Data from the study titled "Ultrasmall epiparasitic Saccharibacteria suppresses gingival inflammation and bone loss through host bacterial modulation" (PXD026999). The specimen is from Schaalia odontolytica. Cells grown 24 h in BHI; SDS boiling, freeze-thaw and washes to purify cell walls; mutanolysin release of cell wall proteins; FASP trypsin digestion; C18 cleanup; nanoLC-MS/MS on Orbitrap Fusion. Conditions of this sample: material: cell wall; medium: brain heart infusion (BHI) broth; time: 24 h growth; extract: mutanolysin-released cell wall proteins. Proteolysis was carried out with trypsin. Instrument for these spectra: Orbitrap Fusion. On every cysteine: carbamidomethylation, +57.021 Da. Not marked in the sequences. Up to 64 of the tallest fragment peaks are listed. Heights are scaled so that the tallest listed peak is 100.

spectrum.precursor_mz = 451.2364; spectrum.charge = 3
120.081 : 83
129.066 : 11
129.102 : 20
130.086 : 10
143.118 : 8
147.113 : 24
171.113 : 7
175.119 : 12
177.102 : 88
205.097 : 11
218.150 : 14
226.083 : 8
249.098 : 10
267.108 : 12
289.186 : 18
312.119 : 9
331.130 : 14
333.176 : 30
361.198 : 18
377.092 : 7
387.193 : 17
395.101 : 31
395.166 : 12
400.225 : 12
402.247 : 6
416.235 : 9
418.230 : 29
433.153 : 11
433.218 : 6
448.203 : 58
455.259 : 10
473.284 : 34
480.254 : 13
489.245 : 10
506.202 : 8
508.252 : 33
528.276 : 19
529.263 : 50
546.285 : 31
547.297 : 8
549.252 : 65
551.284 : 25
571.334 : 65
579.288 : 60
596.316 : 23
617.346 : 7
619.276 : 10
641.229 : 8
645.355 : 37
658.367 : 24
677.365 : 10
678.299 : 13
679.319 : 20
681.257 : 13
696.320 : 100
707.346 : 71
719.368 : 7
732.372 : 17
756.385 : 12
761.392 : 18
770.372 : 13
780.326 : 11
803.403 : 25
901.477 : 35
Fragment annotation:
b2: 129.066
y1-H2O: 129.102
y1-NH3: 130.086
y1: 147.113
y2: 218.150
y3: 289.186
b4: 395.166
y4: 418.230
a5: 480.254
b5: 508.252
y5-H2O: 528.276
y5-NH3: 529.263
y5: 546.285
b6: 579.288
y6: 645.355
b7: 707.346
y7-NH3: 756.385
Peptide call: GAEHLAQVQEAAK
Assignment confidence: 99%
Mods: none | Chemical formula: C57H94N18O20 | Calculated mass: 1350.6892 Da | Intensity explained: 31% | Bond coverage: 10 of 12 | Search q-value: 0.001 | Neutral mass: 1350.687 Da